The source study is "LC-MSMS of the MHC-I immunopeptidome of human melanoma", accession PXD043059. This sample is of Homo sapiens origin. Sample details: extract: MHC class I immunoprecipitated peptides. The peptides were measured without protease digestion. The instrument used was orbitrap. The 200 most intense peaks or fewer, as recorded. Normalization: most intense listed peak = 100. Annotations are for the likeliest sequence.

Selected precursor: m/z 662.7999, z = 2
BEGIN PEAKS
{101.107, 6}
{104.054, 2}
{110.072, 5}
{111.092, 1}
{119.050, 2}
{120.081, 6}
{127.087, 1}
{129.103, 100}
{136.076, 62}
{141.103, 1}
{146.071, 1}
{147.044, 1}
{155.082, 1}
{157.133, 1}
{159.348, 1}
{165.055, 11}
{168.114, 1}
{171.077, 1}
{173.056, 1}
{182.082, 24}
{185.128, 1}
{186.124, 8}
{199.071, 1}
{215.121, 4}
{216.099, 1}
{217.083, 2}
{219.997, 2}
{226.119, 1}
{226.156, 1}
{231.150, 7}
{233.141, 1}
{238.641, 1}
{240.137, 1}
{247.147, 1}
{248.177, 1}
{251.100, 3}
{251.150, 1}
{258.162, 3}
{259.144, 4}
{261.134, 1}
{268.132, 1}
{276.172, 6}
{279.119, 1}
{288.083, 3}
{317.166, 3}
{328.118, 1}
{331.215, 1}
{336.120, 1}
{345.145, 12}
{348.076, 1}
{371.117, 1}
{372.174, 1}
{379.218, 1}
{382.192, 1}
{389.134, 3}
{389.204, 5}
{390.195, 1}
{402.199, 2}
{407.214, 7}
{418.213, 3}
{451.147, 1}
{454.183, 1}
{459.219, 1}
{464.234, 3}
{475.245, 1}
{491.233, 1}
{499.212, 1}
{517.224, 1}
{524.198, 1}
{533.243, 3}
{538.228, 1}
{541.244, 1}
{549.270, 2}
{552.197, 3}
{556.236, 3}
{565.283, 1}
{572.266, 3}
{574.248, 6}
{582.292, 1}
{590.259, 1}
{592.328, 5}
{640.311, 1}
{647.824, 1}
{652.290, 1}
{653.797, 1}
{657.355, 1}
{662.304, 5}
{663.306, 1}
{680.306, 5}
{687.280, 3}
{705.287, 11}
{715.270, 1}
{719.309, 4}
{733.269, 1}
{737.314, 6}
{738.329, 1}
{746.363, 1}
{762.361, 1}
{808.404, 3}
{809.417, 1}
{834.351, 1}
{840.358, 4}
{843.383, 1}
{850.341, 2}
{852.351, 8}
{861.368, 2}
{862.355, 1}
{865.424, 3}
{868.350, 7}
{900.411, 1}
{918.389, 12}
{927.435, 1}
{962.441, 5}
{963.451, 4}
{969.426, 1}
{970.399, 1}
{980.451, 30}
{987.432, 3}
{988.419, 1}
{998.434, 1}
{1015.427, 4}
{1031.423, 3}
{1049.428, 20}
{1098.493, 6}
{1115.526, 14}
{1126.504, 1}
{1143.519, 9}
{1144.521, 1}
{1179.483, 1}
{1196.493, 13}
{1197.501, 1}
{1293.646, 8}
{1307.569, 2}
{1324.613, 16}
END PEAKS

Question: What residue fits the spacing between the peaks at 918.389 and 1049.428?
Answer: The interval measures 131.039 and matches methionine (M), residue mass 131.040.

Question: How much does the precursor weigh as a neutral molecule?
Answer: 1323.585 Da, the result of (m/z minus 1.00728) times 2.

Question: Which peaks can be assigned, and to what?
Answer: 182.082 [y(1)]; 345.145 [y(2)]; 733.269 [y(6)]; 861.368 [y(7)]; 918.389 [y(8)]; 1049.428 [y(9)]; 1196.493 [y(10)]; 276.172 [b(2)]; 407.214 [b(3)]; 464.234 [b(4)]; 592.328 [b(5)]; 808.404 [b(7)]; 865.424 [b(8)]; 980.451 [b(9)]; 1143.519 [b(10)]; 572.266 [b(10)^2]; 715.270 [y(6)-H2O]; 1031.423 [y(9)-H2O]; 1179.483 [y(10)-NH3]; 258.162 [b(2)-H2O]; 259.144 [b(2)-NH3]; 389.204 [b(3)-H2O]; 962.441 [b(9)-H2O]; 1126.504 [b(10)-NH3]; 101.107 [a(1)]; 248.177 [a(2)]; 379.218 [a(3)]; 1115.526 [a(10)]; 653.797 [precursor-H2O^2]; 173.056 [int(DG)]; 186.124 [int(GK)]; 199.071 [int(TD-H2O)]; 217.083 [int(TD)]; 279.119 [int(FM)]; 288.083 [int(DGD)]; 317.166 [int(MGK)]; 336.120 [int(GDY)]; 389.134 [int(TDGD)]; 402.199 [int(GKTD)]; 418.213 [int(MGKT)]; 451.147 [int(DGDY)]; 104.054 [imm M]; 120.081 [imm F]; 136.076 [imm Y]; 963.451 [b(9)-H2O 13C]; 1144.521 [b(10) 13C]; 1197.501 [y(10) 13C]

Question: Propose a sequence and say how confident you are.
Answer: KFMGKTDGDYY
Confidence: very high